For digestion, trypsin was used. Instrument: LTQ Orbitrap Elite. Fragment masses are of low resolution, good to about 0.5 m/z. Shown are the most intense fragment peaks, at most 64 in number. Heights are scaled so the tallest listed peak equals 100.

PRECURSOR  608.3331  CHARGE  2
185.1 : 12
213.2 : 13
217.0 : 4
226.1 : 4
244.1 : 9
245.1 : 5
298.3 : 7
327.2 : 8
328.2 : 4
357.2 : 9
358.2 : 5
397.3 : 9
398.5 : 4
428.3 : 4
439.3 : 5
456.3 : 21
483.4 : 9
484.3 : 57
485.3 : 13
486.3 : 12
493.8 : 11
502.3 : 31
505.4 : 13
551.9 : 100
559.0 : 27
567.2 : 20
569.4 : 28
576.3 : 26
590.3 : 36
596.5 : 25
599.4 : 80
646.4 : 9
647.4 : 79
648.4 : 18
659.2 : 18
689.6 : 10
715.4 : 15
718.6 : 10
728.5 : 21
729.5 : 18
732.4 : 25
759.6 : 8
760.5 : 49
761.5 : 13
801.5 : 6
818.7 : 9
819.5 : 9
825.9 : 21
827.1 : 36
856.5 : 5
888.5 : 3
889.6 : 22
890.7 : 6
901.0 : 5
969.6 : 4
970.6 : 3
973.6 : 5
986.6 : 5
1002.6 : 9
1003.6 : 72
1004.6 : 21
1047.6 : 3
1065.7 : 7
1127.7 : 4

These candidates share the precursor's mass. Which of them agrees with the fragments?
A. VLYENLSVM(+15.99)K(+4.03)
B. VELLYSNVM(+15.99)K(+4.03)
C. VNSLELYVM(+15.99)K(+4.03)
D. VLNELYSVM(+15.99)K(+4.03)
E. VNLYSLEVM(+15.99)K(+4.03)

D fits best. Matching the b and y ions to the spectrum gives 11 for A, 7 for B, 6 for C, 16 for D and 8 for E.

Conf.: 0.99
Fragment annotation:
185.1	a2+
213.2	b2+
298.3	y2+
327.2	b3+
397.3	y3+
428.3	a4+
439.3	b4-NH3+
456.3	b4+
484.3	y4+
485.3	y4+ 13C
502.3	y8++
559.0	y9++
569.4	b5+
599.4	precursor-H2O++
647.4	y5+
648.4	y5+ 13C
715.4	b6-NH3+
732.4	b6+
760.5	y6+
761.5	y6+ 13C
801.5	b7-H2O+
819.5	b7+
889.6	y7+
890.7	y7+ 13C
986.6	y8-NH3+
1003.6	y8+
1004.6	y8+ 13C
1047.6	b9-H2O+
1065.7	b9+